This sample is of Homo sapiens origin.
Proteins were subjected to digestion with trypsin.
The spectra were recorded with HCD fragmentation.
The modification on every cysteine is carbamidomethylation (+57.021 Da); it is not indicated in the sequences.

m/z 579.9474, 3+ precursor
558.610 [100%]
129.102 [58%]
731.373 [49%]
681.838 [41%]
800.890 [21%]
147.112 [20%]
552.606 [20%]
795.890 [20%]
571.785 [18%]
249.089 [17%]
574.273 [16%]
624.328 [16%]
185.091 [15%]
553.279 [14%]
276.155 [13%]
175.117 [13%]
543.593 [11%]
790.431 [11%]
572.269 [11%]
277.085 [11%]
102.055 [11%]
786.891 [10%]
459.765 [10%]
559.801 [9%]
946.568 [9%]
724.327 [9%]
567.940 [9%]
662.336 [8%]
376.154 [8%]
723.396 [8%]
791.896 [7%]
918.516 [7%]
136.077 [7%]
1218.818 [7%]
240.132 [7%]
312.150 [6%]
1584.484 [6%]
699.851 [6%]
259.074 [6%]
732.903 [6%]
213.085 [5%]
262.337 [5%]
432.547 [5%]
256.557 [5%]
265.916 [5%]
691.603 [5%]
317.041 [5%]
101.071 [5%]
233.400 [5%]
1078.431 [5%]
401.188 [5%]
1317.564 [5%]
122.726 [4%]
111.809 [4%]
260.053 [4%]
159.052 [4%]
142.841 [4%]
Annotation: 147.112 -> y1 | 276.155 -> y2 | 662.336 -> y5 | 790.431 -> y6 | 918.516 -> y7 | 459.765 -> y7²⁺ | 559.801 -> y9²⁺ | 624.328 -> y10²⁺ | 681.838 -> y11²⁺ | 731.373 -> y12²⁺ | 795.890 -> y13²⁺ | 277.085 -> b2 | 376.154 -> b3 | 129.102 -> y1-H2O | 786.891 -> y13-H2O²⁺ | 213.085 -> b2-CH4SO | 259.074 -> b2-H2O | 1317.564 -> b11-NH3 | 249.089 -> a2 | 558.610 -> parent-CH4SO³⁺ | 574.273 -> parent-NH3³⁺ | 102.055 -> imm(E)
ID: M[Oxidation]EVDEAEKKEEKEK (confident, 99%)
Mods: oxidation on M1
Chemical formula: C71H120N18O30S
Precursor error: +3.8 ppm
Matched intensity: 62%
Bond coverage: 10 of 13
Species: Homo sapiens
Residues whose order the peaks leave open: A6-E7, E10-K12